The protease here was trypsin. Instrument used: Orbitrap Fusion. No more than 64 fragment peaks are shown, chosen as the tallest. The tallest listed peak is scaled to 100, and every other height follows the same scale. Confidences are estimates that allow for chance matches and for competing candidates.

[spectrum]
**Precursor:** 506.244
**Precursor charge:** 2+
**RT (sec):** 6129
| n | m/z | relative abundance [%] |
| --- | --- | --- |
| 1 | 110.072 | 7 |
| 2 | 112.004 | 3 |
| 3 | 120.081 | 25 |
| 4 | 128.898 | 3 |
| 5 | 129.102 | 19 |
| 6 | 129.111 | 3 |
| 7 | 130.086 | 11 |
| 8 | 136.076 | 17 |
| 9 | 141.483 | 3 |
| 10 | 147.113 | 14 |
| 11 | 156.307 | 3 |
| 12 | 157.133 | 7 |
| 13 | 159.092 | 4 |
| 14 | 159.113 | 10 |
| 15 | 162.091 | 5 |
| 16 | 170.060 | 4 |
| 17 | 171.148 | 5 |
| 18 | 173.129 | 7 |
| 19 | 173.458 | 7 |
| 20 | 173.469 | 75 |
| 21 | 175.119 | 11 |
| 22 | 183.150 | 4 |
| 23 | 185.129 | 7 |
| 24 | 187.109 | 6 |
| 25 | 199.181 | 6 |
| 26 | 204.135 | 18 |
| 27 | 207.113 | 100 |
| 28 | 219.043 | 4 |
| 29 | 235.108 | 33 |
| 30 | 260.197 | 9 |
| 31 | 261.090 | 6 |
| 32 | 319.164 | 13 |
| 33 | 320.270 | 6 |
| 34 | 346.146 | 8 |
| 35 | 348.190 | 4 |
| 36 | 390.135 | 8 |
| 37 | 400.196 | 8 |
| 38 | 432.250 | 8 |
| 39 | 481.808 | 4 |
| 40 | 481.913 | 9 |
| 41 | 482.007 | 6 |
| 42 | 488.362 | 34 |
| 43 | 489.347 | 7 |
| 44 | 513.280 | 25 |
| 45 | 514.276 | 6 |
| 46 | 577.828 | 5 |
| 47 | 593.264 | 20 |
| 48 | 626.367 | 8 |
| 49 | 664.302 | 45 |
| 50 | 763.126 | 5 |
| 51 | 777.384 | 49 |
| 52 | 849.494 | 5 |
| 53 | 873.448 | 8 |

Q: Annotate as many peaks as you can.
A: 120.081: F immonium, 129.102: y1-H2O, 130.086: y1-NH3, 147.113: y1, 157.133: internal LA-CO, 185.129: internal LA, 187.109: y2-NH3, 204.135: y2, 207.113: a2, 235.108: b2, 319.164: y3, 346.146: internal LAC(cm), 348.190: b3, 390.135: internal C(cm)LD, 432.250: y4, 593.264: y5, 664.302: y6, 777.384: y7

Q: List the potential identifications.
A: SFLAC(cm)LDGK (very strong, 99%)

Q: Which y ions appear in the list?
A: y1, y2, y3, y4, y5, y6 and y7.